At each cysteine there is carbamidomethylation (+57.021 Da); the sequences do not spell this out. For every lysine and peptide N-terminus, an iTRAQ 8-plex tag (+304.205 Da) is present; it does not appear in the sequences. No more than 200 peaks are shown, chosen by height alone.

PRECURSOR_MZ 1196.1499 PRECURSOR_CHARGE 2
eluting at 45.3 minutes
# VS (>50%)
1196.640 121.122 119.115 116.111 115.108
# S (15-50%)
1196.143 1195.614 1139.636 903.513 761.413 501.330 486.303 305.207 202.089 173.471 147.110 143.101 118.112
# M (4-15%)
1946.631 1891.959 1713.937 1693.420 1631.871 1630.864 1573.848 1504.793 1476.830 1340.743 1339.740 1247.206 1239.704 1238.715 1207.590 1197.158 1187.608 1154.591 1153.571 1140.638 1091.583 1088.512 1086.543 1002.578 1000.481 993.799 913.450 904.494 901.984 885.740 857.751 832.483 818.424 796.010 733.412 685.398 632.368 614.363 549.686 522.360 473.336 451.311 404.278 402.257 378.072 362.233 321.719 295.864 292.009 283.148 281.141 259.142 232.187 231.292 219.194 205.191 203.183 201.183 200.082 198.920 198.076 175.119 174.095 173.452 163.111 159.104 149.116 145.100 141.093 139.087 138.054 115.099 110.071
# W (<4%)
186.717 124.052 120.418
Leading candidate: PVMEGPHTVHVAFAGAPITR
Estimated probability: 99%
Modifications: only the fixed ones
Precursor error: +0.7 ppm
Neutral mass: 2390.285 Da
Residues whose order the peaks leave open: G15-A16, P17-T19
Ions assigned: 175.119 (y1 +R) | 486.303 (y4 +PIT) | 614.363 (y6 +GA) | 685.398 (y7 +A) | 832.483 (y8 +F) | 903.513 (y9 +A) | 1002.578 (y10 +V) | 1139.636 (y11 +H) | 1238.715 (y12 +V) | 1339.740 (y13 +T) | 1476.830 (y14 +H) | 1573.848 (y15 +P) | 1630.864 (y16 +G) | 402.257 (b1 +P) | 501.330 (b2 +V) | 632.368 (b3 +M) | 761.413 (b4 +E) | 818.424 (b5 +G) | 259.142 (y2-NH3) | 473.336 (a2) | 1196.143 (parent 2+) | 110.071 (imm H) | 115.108 (tag reporter) | 116.111 (tag reporter) | 118.112 (tag reporter) | 119.115 (tag reporter) | 121.122 (tag reporter) | 1140.638 (y11 isotope) | 1196.640 (parent 2+ isotope) | 1340.743 (y13 isotope) | 1631.871 (y16 isotope)

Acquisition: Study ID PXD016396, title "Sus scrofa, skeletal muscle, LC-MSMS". Derived from Sus scrofa domesticus. Experimental condition: run type: fraction series; strain: Duroc x Landrace x Large White crossbred; material: longissimus dorsi skeletal muscle; multiplexed diets: control (1.31% lysine), lysine deficiency (0.83% lysine), lysine rescue, pooled reference; fraction: 10. Digestion was done with trypsin. The instrument in this experiment was Orbitrap Fusion; ions were fragmented by HCD.